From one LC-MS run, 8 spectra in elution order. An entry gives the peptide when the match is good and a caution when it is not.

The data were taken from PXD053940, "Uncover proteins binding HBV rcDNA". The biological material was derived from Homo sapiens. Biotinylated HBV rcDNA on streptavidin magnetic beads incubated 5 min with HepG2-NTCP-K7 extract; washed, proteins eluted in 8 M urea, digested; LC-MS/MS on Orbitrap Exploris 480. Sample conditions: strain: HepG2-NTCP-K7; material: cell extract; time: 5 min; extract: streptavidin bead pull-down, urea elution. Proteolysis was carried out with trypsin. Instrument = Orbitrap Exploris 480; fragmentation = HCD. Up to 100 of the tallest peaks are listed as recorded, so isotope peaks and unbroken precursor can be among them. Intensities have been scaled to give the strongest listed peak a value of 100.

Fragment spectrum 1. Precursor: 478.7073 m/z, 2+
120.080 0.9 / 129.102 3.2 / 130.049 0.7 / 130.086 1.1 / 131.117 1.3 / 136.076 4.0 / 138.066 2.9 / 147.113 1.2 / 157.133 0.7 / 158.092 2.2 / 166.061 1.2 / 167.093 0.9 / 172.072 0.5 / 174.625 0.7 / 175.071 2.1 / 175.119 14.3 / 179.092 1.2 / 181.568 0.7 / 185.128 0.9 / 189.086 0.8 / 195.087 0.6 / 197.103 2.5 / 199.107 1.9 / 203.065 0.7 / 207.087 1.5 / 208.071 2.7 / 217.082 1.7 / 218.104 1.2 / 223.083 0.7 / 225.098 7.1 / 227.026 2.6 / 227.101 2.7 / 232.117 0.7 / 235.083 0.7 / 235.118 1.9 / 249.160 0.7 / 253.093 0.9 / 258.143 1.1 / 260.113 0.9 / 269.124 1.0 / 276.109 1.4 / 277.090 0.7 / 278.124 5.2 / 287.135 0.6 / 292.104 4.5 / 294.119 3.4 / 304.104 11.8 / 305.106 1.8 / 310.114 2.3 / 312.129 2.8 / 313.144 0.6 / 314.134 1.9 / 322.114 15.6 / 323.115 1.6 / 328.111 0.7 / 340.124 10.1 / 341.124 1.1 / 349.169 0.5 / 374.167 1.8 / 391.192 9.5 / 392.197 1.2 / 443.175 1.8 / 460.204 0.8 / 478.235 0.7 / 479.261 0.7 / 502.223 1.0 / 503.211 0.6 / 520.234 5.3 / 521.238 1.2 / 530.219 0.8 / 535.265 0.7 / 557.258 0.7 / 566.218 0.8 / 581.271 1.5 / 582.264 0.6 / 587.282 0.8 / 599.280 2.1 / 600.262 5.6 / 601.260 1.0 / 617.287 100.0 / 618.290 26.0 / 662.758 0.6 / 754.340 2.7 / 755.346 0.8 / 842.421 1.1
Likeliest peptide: DSHPESER (firm)
Calculated monoisotopic mass: 955.3995 Da | Intensity explained: 75% | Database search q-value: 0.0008 | Species: Homo sapiens | Observed mass: 955.400 Da | Stretches of unproven order: D1-S2, S6-E7
Explained peaks:
- 175.12: y1 +R
- 391.19: y3 +SE
- 520.23: y4 +E
- 617.29: y5 +P
- 754.34: y6 +H
- 203.07: b2 +DS
- 340.12: b3 +H
- 566.22: b5 +PE
- 158.09: y1-NH3
- 287.14: y2-NH3
- 374.17: y3-NH3
- 502.22: y4-H2O
- 503.21: y4-NH3
- 599.28: y5-H2O
- 600.26: y5-NH3
- 322.11: b3-H2O
- 175.07: a2
- 312.13: a3
- 189.09: int ES-CO
- 197.10: int SH-CO
- 199.11: int PE-CO
- 207.09: int SH-H2O
- 217.08: int ES
- 225.10: int SH
- 227.10: int PE
- 235.12: int HP
- 314.13: int PES
- 443.18: int PESE
- 323.12: b3-H2O 13C
- 341.12: b3 13C
- 392.20: y3 13C
- 521.24: y4 13C
- 601.26: y5-NH3 13C
- 618.29: y5 13C
- 755.35: y6 13C

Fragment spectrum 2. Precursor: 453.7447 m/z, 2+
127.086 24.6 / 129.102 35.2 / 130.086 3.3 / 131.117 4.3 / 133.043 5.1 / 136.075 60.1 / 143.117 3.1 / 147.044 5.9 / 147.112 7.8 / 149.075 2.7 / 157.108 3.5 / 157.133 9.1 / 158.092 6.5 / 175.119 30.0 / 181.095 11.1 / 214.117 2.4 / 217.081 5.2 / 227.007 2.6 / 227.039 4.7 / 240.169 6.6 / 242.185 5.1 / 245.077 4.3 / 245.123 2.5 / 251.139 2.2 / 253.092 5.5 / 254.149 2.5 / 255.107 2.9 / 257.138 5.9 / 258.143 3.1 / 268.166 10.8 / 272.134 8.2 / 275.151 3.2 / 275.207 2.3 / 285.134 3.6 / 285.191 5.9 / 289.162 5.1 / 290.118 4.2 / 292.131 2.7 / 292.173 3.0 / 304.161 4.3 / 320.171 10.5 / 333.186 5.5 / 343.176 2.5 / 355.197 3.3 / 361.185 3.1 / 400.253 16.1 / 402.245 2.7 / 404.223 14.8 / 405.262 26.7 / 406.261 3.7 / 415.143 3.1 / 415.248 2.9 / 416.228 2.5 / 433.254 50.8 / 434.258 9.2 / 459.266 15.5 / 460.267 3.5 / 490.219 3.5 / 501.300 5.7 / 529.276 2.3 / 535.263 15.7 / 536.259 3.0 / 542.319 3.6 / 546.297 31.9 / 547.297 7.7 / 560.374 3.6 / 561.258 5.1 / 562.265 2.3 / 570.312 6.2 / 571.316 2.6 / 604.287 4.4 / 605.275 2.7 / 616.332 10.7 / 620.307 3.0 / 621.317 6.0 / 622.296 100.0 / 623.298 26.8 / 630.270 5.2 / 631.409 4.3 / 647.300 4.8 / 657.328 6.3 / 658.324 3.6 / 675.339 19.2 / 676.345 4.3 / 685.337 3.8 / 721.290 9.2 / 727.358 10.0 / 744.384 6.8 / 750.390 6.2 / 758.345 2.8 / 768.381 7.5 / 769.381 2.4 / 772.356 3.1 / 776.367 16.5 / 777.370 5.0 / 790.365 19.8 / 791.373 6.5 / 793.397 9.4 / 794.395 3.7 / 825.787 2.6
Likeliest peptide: IK[Carbamyl]SMAASR (fair); or [Carbamyl]-IKSMAASR (speculative)
Species: Homo sapiens | Observed mass: 905.475 Da
Explained peaks, assuming the first:
- 175.12: y1 +R
- 333.19: y3 +AS
- 404.22: y4 +A
- 535.26: y5 +M
- 622.30: y6 +S
- 793.40: y7 +K[Carbamyl]
- 285.19: b2 +IK[Carbamyl]
- 157.11: y1-H2O
- 158.09: y1-NH3
- 245.12: y2-NH3
- 604.29: y6-H2O
- 605.28: y6-NH3
- 776.37: y7-NH3
- 268.17: b2-NH3
- 355.20: b3-NH3
- 290.12: int SMA
- 623.30: y6 13C
- 777.37: y7-NH3 13C
- 794.40: y7 13C

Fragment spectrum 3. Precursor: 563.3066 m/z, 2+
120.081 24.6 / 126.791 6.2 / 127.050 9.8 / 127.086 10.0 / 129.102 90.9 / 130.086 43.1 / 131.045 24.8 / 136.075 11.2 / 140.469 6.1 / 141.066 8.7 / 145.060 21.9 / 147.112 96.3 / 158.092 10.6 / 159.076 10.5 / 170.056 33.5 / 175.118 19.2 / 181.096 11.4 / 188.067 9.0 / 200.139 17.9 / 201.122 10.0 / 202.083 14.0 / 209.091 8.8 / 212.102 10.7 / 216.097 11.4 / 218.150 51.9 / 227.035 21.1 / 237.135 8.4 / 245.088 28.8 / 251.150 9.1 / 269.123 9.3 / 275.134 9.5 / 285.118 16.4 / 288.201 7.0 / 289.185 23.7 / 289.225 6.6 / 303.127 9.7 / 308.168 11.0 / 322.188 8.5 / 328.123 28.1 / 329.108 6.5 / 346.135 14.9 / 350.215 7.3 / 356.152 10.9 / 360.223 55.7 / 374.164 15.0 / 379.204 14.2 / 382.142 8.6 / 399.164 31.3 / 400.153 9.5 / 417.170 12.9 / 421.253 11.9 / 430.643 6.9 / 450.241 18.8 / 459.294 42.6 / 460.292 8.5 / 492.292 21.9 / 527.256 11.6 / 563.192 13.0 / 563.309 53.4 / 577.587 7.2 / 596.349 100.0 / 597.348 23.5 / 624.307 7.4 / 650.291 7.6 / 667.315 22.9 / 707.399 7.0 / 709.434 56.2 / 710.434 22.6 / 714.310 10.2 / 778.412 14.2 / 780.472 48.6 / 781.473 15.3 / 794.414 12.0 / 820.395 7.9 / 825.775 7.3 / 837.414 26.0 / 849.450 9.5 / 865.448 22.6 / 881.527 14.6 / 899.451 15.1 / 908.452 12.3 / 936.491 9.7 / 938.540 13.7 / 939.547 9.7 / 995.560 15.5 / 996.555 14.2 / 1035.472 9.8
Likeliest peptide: [Carbamyl]-SGGTALHVAAAK (good)
Calculated monoisotopic mass: 1124.5938 Da | Intensity explained: 64% | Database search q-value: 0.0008 | Species: Homo sapiens | Observed mass: 1124.599 Da | Stretches of unproven order: none
Explained peaks:
- 147.11: y1 +K
- 218.15: y2 +A
- 289.19: y3 +A
- 360.22: y4 +A
- 459.29: y5 +V
- 596.35: y6 +H
- 709.43: y7 +L
- 780.47: y8 +A
- 881.53: y9 +T
- 938.54: y10 +G
- 995.56: y11 +G
- 131.05: b1 +[Carbamyl]-S
- 188.07: b2 +G
- 245.09: b3 +G
- 346.14: b4 +T
- 417.17: b5 +A
- 667.32: b7 +LH
- 837.41: b9 +VA
- 908.45: b10 +A
- 129.10: y1-H2O
- 130.09: y1-NH3
- 200.14: y2-H2O
- 201.12: y2-NH3
- 170.06: b2-H2O
- 328.12: b4-H2O
- 399.16: b5-H2O
- 141.07: int GT-H2O
- 159.08: int GT
- 216.10: int GGT
- 237.14: int HV
- 251.15: int LH
- 322.19: int ALH
- 350.22: int LHV
- 421.25: int ALHV
- 597.35: y6 13C
- 710.43: y7 13C
- 781.47: y8 13C
- 939.55: y10 13C
- 996.56: y11 13C

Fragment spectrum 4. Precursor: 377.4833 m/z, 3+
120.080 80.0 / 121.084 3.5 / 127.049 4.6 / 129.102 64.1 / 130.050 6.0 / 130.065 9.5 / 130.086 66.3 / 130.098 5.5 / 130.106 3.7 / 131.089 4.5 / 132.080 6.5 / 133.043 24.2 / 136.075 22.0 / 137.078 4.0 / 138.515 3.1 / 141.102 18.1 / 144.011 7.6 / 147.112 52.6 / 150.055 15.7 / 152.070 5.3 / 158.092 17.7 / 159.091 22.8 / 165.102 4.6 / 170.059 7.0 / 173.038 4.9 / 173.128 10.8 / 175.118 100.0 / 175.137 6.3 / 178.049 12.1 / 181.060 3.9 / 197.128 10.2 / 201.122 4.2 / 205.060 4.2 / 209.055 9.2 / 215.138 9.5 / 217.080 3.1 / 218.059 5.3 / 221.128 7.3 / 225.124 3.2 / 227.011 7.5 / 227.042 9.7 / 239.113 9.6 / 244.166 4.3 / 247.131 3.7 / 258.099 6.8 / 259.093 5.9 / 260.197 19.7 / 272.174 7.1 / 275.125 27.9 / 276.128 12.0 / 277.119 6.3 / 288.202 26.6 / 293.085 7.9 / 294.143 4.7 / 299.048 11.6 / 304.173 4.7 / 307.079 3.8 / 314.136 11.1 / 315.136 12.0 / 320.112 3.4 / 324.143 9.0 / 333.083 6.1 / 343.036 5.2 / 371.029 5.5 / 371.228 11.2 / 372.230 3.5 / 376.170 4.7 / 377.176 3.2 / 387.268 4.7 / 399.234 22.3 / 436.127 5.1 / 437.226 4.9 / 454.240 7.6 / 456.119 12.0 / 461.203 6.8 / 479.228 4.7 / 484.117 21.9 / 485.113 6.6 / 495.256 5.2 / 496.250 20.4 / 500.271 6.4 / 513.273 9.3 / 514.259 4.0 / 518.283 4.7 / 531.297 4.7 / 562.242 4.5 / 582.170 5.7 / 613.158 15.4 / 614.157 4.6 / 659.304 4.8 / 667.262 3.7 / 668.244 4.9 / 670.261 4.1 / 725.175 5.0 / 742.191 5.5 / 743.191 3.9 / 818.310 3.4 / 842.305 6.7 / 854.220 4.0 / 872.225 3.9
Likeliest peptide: C[Carbamidomethyl]GDLEEELK + a calcium ion in place of two protons (+37.947 Da) (site open) (good)
Observed mass: 1129.428 Da
Explained peaks:
- 147.11: y1 +K
- 260.20: y2 +L
- 518.28: y4 +EE
- 218.06: b2 +C[Carbamidomethyl]G
- 371.03: b3 +D[Cation:Ca]
- 484.12: b4 +L
- 613.16: b5 +E
- 742.19: b6 +E
- 129.10: y1-H2O
- 130.09: y1-NH3
- 371.23: y3-H2O
- 500.27: y4-H2O
- 133.04: a1
- 343.04: a3
- 456.12: a4
- 131.09: y1-NH3 13C
- 372.23: y3-H2O 13C
- 614.16: b5 13C
- 743.19: b6 13C

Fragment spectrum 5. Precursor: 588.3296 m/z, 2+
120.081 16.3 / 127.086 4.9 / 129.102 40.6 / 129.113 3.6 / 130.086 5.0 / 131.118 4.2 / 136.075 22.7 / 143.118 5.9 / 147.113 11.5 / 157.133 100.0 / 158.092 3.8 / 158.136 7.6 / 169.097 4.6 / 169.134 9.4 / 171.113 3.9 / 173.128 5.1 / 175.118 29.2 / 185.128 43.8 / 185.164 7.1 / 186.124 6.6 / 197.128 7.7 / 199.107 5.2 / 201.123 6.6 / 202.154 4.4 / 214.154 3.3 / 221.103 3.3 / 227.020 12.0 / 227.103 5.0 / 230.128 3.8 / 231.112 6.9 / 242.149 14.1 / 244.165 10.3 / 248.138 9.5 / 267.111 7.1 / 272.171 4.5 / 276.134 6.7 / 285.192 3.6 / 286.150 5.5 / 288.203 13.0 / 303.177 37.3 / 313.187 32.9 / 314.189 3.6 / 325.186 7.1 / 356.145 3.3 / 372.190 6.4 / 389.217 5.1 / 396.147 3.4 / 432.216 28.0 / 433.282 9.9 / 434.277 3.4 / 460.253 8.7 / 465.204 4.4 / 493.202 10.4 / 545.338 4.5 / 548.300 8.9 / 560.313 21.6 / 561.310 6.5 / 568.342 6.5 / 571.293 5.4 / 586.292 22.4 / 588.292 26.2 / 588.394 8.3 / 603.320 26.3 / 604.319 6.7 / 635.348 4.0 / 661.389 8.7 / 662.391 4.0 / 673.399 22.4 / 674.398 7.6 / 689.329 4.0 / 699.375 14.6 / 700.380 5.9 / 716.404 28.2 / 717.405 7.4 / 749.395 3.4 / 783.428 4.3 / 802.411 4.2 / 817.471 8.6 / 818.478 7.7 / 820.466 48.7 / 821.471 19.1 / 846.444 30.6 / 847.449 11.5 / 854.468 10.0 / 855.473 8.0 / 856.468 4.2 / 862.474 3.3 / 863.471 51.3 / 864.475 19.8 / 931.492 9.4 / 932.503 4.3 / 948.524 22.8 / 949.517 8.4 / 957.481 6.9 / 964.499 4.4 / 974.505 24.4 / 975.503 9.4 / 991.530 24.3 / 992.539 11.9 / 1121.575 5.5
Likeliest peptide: ALQFLK[Carbamyl]EQR (good)
Calculated monoisotopic mass: 1174.6459 Da | Intensity explained: 53% | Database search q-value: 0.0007 | Observed mass: 1174.645 Da | Stretches of unproven order: A1-L2
Explained peaks:
- 175.12: y1 +R
- 303.18: y2 +Q
- 432.22: y3 +E
- 603.32: y4 +K[Carbamyl]
- 716.40: y5 +L
- 863.47: y6 +F
- 991.53: y7 +Q
- 185.13: b2 +AL
- 313.19: b3 +Q
- 460.25: b4 +F
- 158.09: y1-NH3
- 286.15: y2-NH3
- 586.29: y4-NH3
- 699.38: y5-NH3
- 846.44: y6-NH3
- 974.51: y7-NH3
- 157.13: a2
- 285.19: a3
- 214.15: int LQ-CO
- 242.15: int LQ
- 248.14: int QF-CO
- 276.13: int QF
- 389.22: int LQF
- 120.08: imm(F)
- 129.11: imm(R)
- 158.14: a2 13C
- 314.19: b3 13C
- 604.32: y4 13C
- 700.38: y5-NH3 13C
- 717.41: y5 13C
- 847.45: y6-NH3 13C
- 864.48: y6 13C
- 975.50: y7-NH3 13C
- 992.54: y7 13C

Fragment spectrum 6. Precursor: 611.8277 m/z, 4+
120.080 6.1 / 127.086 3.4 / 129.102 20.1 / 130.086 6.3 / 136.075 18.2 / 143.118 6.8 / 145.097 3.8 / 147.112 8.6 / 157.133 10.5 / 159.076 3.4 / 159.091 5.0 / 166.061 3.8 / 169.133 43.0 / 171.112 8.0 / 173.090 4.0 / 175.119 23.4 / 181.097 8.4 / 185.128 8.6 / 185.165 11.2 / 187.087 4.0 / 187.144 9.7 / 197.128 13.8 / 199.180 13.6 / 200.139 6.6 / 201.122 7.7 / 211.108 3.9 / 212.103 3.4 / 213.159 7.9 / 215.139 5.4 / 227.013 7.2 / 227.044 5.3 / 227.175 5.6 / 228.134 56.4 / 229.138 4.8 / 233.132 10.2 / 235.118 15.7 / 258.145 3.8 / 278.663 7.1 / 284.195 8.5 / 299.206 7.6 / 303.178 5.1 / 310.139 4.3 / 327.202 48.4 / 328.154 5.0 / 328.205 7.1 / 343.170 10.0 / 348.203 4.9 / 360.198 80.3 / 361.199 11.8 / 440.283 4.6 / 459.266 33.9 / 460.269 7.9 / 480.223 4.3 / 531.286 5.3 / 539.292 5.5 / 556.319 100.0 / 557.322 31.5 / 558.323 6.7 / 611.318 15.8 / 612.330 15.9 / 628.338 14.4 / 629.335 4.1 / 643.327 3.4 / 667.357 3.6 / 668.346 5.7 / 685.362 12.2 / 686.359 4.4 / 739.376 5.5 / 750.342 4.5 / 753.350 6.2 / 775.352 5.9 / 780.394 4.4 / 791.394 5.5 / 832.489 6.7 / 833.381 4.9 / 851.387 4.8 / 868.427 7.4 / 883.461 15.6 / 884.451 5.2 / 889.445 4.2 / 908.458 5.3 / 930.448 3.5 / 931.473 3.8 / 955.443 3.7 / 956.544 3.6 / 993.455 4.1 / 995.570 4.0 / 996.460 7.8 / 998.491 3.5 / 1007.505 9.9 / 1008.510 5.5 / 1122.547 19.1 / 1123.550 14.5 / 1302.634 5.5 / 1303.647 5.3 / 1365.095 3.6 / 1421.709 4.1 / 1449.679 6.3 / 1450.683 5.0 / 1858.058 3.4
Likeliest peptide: [Carbamyl]-ALVLPHIASHHQVDPTEPVGGAR (good)
Calculated monoisotopic mass: 2443.2720 Da | Intensity explained: 58% | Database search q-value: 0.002 | Species: Homo sapiens | Observed mass: 2443.282 Da | Stretches of unproven order: A1-L2, P5-V13, P15-T16, G21-A22
Explained peaks:
- 175.12: y1 +R
- 303.18: y3 +GA
- 360.20: y4 +G
- 459.27: y5 +V
- 556.32: y6 +P
- 278.66: y6 2+
- 685.36: y7 +E
- 883.46: y9 +PT
- 998.49: y10 +D
- 228.13: b2 +[Carbamyl]-AL
- 327.20: b3 +V
- 440.28: b4 +L
- 343.17: y4-NH3
- 539.29: y6-NH3
- 667.36: y7-H2O
- 200.14: a2
- 299.21: a3
- 157.13: int IA-CO
- 159.08: int AS
- 169.13: int PV-CO
- 185.13: int IA
- 185.17: int LV-CO
- 197.13: int PV
- 213.16: int LV
- 235.12: int PH
- 348.20: int LPH
- 643.33: int PHIASH
- 229.14: b2 13C
- 328.21: b3 13C
- 361.20: y4 13C
- 460.27: y5 13C
- 557.32: y6 13C
- 558.32: y6 13C2
- 686.36: y7 13C

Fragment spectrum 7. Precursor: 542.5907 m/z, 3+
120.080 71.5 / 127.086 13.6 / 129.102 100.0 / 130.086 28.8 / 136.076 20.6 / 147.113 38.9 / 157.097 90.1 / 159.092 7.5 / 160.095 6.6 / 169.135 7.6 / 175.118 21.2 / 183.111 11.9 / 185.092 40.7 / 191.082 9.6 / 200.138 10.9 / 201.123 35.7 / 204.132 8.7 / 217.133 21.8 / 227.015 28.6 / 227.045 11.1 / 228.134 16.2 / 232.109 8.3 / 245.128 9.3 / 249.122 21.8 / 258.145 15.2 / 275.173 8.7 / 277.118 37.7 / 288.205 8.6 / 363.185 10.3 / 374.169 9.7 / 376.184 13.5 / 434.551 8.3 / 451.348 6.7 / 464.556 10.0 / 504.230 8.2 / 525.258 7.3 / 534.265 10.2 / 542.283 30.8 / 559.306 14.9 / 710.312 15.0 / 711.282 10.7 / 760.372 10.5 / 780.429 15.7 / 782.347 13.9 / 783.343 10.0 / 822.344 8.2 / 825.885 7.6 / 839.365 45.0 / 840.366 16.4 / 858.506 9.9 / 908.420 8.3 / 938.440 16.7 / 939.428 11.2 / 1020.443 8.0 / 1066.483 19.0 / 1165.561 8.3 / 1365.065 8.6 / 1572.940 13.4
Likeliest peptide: SPFEVQVGPEAGMQK with a sodium ion in place of a proton (+21.982 Da); the site is not settled (good)
Species: Homo sapiens | Observed mass: 1624.750 Da
Explained peaks:
- 147.11: y1 +K
- 275.17: y2 +Q
- 534.27: y5 +AGM
- 782.35: y7 +PE[Cation:Na]
- 839.37: y8 +G
- 938.44: y9 +V
- 1066.48: y10 +Q
- 1165.56: y11 +V
- 185.09: b2 +SP
- 129.10: y1-H2O
- 130.09: y1-NH3
- 258.15: y2-NH3
- 822.34: y8-NH3
- 157.10: a2
- 200.14: int VQ-CO
- 217.13: int PF-CO
- 228.13: int VQ
- 245.13: int PF
- 249.12: int FE-CO
- 277.12: int FE
- 374.17: int PFE
- 376.18: int FEV
- 120.08: imm(F)
- 840.37: y8 13C

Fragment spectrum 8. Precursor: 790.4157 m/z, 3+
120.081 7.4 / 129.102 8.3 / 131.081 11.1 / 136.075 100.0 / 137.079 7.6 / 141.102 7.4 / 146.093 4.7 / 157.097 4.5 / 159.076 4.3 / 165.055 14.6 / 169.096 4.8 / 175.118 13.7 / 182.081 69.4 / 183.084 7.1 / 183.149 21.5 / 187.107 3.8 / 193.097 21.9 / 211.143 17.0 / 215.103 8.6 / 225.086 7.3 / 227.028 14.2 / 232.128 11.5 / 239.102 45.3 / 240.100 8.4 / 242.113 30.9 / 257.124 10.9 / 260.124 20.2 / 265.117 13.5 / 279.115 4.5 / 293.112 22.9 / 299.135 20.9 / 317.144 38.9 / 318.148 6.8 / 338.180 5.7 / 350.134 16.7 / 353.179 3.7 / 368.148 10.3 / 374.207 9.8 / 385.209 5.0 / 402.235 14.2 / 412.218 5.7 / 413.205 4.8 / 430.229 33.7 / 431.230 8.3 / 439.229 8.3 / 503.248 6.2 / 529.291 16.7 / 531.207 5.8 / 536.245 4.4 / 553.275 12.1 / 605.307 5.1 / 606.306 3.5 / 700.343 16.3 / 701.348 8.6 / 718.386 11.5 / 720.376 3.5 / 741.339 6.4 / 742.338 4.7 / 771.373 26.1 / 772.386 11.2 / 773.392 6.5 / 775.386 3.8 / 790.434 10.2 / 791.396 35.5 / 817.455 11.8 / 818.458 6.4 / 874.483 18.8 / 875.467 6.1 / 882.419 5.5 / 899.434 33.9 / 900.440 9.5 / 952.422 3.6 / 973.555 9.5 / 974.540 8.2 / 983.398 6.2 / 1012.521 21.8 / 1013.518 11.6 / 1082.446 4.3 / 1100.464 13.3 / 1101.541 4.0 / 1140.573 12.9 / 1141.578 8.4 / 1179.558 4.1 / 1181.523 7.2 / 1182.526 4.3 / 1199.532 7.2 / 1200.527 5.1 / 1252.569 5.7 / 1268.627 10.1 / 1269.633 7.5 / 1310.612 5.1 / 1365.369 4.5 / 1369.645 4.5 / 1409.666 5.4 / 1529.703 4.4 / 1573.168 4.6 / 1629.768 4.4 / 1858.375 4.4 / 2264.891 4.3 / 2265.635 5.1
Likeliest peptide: [Carbamidomethyl]-KFANSLVGVQQQLQAFNTYR (tentative); or K[Carbamidomethyl]FANSLVGVQQQLQAFNTYR (speculative)
Observed mass: 2368.225 Da
Explained peaks, assuming the first:
- 175.12: y1 +R
- 338.18: y2 +Y
- 439.23: y3 +T
- 553.28: y4 +N
- 700.34: y5 +F
- 771.37: y6 +A
- 899.43: y7 +Q
- 1012.52: y8 +L
- 1140.57: y9 +Q
- 1268.63: y10 +Q
- 605.31: b5
- 718.39: b6 +L
- 817.46: b7 +V
- 874.48: b8 +G
- 973.56: b9 +V
- 536.25: y4-NH3
- 882.42: y7-NH3
- 120.08: imm(F)
- 136.08: imm(Y)
- 137.08: imm(Y) 13C
- 606.31: b5 13C
- 701.35: y5 13C
- 818.46: b7 13C
- 900.44: y7 13C
- 1013.52: y8 13C
- 1141.58: y9 13C
- 1269.63: y10 13C